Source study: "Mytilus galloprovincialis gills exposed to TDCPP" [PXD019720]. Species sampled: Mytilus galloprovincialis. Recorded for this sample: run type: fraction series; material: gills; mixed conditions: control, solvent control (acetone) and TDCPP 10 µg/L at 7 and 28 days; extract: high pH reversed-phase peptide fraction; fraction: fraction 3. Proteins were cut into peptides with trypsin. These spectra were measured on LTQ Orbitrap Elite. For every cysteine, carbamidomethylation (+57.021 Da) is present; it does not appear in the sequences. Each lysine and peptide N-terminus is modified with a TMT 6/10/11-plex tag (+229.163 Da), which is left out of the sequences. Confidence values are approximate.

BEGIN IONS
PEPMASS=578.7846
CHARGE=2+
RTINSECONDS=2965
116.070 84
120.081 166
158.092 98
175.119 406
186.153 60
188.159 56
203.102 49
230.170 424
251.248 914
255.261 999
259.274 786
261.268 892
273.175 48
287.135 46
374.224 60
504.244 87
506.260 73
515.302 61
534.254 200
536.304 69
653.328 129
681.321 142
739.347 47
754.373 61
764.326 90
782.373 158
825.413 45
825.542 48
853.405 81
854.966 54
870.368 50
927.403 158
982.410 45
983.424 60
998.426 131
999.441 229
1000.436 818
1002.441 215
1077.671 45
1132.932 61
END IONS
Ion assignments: y1 175.119 | y7 870.368 | b2 374.224 | b3 534.254 | b4 681.321 | b5 782.373 | b6 853.405 | y1-NH3 158.092 | y2-NH3 287.135 | a3 506.260 | a4 653.328 | a5 754.373 | a6 825.413 | imm. F 120.081 | cleaved tag 230.170
Best hit: GSCFTAER
Match confidence: very strong
Could also be: n/a
Modifications: only the fixed ones
Formula: C45[13C]4H78N13[15N]O16S
Precursor error: +0.1 ppm
Matched intensity: 26%
Backbone bonds with an ion: 7 of 7
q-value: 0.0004
Precursor neutral mass: 1155.555 Da
Order not fixed by the main ion series: none